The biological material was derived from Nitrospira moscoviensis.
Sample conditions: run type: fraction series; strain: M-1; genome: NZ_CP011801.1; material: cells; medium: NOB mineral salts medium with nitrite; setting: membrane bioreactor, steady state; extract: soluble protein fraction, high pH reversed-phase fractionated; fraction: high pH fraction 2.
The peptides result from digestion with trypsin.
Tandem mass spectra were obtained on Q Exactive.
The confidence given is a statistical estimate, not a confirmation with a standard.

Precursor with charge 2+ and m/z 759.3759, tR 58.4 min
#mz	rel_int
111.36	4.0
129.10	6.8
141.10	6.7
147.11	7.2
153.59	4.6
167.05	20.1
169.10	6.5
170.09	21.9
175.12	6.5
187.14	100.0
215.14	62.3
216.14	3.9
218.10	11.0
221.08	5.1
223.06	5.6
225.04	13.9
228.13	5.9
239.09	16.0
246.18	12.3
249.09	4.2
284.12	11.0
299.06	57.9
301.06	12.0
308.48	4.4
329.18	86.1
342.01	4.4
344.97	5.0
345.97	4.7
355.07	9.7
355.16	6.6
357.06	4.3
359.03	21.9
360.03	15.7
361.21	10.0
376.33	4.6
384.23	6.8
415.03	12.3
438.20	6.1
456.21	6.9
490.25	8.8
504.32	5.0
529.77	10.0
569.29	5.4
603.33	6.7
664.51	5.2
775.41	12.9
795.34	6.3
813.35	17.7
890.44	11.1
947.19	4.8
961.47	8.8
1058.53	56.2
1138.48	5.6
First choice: TINMPADATLEDVK
Confidence: firm
Mods: none; Elemental formula: C64H108N16O24S; Calculated monoisotopic mass: 1516.7443 Da; Stretches of unproven order: T1-I2, A8-T9
Annotated peaks: 187.14 -> a2; 329.18 -> b3; 215.14 -> b2; 1058.53 -> y10; 775.41 -> y7; 246.18 -> y2; 890.44 -> y8; 284.12 -> int PAD; 529.77 -> y10(2+); 361.21 -> y3; 961.47 -> y9; 490.25 -> y4; 147.11 -> y1; 456.21 -> int PADAT; 129.10 -> y1-18; 603.33 -> y5; 141.10 -> int PA-28; 355.16 -> int PADA; 169.10 -> int PA; 228.13 -> int IN; 569.29 -> int PADATL